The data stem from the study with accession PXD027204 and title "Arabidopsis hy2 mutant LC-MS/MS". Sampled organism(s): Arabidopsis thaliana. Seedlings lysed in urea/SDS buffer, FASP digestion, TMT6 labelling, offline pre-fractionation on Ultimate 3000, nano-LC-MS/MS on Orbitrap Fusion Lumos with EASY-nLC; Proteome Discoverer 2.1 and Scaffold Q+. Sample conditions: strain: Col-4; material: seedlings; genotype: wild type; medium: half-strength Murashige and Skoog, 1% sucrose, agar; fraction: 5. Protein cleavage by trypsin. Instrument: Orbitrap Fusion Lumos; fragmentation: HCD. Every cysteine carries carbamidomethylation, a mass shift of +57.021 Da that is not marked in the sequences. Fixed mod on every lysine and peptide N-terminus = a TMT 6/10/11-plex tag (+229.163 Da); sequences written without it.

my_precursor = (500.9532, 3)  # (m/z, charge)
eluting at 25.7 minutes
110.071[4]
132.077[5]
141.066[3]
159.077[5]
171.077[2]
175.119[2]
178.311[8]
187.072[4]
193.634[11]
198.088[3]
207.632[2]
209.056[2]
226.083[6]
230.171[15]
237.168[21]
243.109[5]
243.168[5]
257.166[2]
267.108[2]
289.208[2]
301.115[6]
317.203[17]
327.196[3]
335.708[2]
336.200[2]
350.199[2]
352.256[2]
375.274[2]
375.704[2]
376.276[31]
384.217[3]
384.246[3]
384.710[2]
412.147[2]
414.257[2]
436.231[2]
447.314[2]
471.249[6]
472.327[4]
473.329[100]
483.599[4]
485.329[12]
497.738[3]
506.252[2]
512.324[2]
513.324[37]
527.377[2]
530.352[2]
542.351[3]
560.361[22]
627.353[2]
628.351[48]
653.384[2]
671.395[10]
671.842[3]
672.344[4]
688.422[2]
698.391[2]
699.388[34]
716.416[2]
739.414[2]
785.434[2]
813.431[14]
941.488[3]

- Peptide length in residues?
  Residue count: 10.

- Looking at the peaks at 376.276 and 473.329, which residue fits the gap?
  The peaks are 97.053 apart, matching proline (P) with residue mass 97.053.

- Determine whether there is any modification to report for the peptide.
  Yes, the peptide bears deamidation on N4.

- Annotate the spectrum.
  376.276 y1, 473.329 y2, 237.168 y2++, 560.361 y3, 688.422 y4, 317.203 b1, 414.257 b2, 513.324 b3, 628.351 b4, 699.388 b5, 813.431 b6, 941.488 b7, 542.351 y3-H2O, 671.395 y4-NH3, 335.708 y4-H2O++, 336.200 y4-NH3++, 785.434 y5-NH3, 289.208 a1, 485.329 a3, 159.077 internal-N[Deamidated]A-CO, 187.072 internal-N[Deamidated]A, 243.109 internal-NQ, 301.115 internal-N[Deamidated]AN, 230.171 tag ion

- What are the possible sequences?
  SPVN[Deamidated]ANQSPK
Est. probability: 99%

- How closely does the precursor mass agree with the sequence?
  The error is +1.9 ppm, given a calculated m/z of 500.9523.

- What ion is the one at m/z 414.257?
  The ion b2 accounts for m/z 414.257: the first 2 residues (SP), charge 1+.

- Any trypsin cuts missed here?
  Count: 0.